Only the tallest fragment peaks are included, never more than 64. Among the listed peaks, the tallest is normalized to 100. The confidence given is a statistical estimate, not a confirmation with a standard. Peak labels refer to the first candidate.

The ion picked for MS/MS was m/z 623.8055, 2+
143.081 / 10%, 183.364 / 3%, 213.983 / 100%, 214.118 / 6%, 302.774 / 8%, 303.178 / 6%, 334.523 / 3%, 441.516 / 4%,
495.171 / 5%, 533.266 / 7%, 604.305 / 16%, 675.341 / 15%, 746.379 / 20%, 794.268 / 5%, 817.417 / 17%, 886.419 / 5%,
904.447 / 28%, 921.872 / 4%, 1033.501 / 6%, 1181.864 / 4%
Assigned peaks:
m/z 303.178: y3+ +AGR
m/z 533.266: y5+ +TE
m/z 604.305: y6+ +A
m/z 675.341: y7+ +A
m/z 746.379: y8+ +A
m/z 817.417: y9+ +A
m/z 904.447: y10+ +S
m/z 1033.501: y11+ +E
m/z 143.081: b2+ +AA
m/z 214.118: b3+ +A
Possible sequences:
  AAAESAAAATEAGR - 0.99
Molecular formula: C49H83N17O21
Theoretical neutral mass: 1245.5949 Da
Precursor mass error: +1.2 ppm
Bonds covered: 9 of 13
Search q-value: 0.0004
Observed mass: 1245.596 Da
Residues the ladder does not order: T10-E11, A12-R14

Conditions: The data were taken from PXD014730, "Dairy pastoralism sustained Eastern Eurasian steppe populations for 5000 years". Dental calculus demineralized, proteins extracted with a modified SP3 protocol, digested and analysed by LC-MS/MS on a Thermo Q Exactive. Conditions of this sample: organism: Homo sapiens (ancient); material: dental calculus; extract: demineralized, SP3 protein extraction. Digest: trypsin. Instrument for these spectra: Q Exactive.